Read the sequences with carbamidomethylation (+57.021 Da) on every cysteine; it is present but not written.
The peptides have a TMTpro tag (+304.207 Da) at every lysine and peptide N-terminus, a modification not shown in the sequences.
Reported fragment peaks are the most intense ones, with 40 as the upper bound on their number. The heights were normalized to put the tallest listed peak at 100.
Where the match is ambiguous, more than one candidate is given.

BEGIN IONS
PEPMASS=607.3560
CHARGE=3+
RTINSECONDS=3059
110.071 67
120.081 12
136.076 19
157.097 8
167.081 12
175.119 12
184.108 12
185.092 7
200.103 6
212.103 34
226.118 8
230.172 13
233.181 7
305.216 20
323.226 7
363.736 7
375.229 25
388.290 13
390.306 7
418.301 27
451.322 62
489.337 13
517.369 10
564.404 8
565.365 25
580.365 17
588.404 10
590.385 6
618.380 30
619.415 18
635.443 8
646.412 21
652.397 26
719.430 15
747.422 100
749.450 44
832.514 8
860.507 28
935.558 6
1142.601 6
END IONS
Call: LAEEIPNPSNK [0.90]
Elemental formula: C68[13C]14H136N16[15N]4O25; Calculated mass: 1819.0337 Da; Explained intensity: 65%; Bonds covered: 9 of 10; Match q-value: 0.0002; Order not fixed by the main ion series: P6-N7
Peak labels: b4 = 747.422; y1 = 451.322; y4 = 749.450; internal PN = 212.103; b3 = 618.380; b5 = 860.507; b1 = 418.301; y3 = 652.397; y2 = 565.365; y4^2 = 375.229; whole tag = 305.216; a4 = 719.430; b2 = 489.337; internal PS-18 = 167.081; internal PN-28 = 184.108; a5 = 832.514; internal PS-28 = 157.097; a1 = 390.306; internal PS = 185.092; a3 = 590.385

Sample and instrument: The sample derives from Homo sapiens. Sample conditions: material: cells. Proteins were subjected to digestion with trypsin. Ion dissociation was performed by HCD.